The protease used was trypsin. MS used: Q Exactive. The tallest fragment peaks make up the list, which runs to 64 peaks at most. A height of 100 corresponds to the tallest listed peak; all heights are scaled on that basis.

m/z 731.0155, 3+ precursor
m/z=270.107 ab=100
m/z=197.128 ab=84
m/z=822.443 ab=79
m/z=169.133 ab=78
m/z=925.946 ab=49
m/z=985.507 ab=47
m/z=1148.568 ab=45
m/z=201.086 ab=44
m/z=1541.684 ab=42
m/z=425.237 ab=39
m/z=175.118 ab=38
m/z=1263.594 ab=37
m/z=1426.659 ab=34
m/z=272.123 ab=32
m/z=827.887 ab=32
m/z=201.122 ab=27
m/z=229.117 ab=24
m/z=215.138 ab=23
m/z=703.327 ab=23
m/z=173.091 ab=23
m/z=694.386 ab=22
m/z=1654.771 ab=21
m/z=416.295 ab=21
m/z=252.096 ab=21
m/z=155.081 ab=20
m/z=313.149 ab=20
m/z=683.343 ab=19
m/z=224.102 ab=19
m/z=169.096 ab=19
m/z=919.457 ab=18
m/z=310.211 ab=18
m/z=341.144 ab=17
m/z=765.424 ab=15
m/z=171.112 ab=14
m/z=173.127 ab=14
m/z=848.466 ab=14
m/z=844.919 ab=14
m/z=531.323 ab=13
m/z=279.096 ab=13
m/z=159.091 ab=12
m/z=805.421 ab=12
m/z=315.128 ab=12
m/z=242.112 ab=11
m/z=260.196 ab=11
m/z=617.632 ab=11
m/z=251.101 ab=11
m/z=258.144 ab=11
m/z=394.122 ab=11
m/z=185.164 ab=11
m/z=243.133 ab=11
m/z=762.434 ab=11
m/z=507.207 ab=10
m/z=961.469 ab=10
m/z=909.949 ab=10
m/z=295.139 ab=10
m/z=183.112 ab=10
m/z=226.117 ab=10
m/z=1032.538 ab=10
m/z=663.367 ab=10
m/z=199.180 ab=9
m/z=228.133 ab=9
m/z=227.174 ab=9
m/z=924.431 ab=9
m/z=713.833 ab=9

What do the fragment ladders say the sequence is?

The uncharged mass of the precursor at m/z 731.0155 (3+) is 2190.025 Da.

y ladder as read from the C-terminus, with water plus a proton (19.018) as the base:
y1 175.118: +156.100 = R
y3 416.295: +241.177 = possibly K + L/I (order not shown)
y4 531.323: +115.028 = D
y5 694.386: +163.063 = Y
y6 765.424: +71.038 = A
y7 822.443: +57.019 = G
y8 985.507: +163.064 = Y
y9 1148.568: +163.061 = Y
y10 1263.594: +115.026 = D
y11 1426.659: +163.065 = Y
y12 1541.684: +115.025 = D
y13 1654.771: +113.087 = L/I
From the last y ion to the whole peptide (MH+): 536.26 = residues not identified by this step

From the N-terminus, the b series, with one proton (1.007) as its origin:
b? 270.107: +269.100 = residues not identified by this step
b? 341.144: +71.037 = A

From b 341.144, y 1654.771 and the neutral mass: 196.12 = possibly P + V (order not shown)

Combined: [269.100]A[196.12]LDYDYYGAYD[241.177]R. These steps give only the mass of each gap. Leu and Ile weigh the same, so both are written L.

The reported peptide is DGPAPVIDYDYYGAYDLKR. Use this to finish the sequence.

- DGP: calculated 269.101, observed 269.100
- PV: calculated 196.121, observed 196.12
- LK: calculated 241.179, observed 241.177
Calculated mass 2190.027 Da; observed 2190.025 Da.

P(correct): 99%
Identified fragments: 175.118 is y_1+ | 416.295 is y_3+ | 531.323 is y_4+ | 694.386 is y_5+ | 765.424 is y_6+ | 822.443 is y_7+ | 985.507 is y_8+ | 1148.568 is y_9+ | 1263.594 is y_10+ | 1426.659 is y_11+ | 713.833 is y_11++ | 1541.684 is y_12+ | 1654.771 is y_13+ | 827.887 is y_13++ | 925.946 is y_15++ | 961.469 is y_16++ | 270.107 is b_3+ | 341.144 is b_4+ | 805.421 is y_7-NH3+ | 252.096 is b_3-H2O+ | 242.112 is a_3+ | 313.149 is a_4+ | 155.081 is int GP | 169.096 is int PA | 169.133 is int PV-CO | 197.128 is int PV | 201.122 is int ID-CO | 226.117 is int GPA | 229.117 is int ID | 251.101 is int DY-CO | 279.096 is int DY | 310.211 is int PVI | 394.122 is int DYD | 425.237 is int PVID | 507.207 is int IDYD | 703.327 is int PVIDYD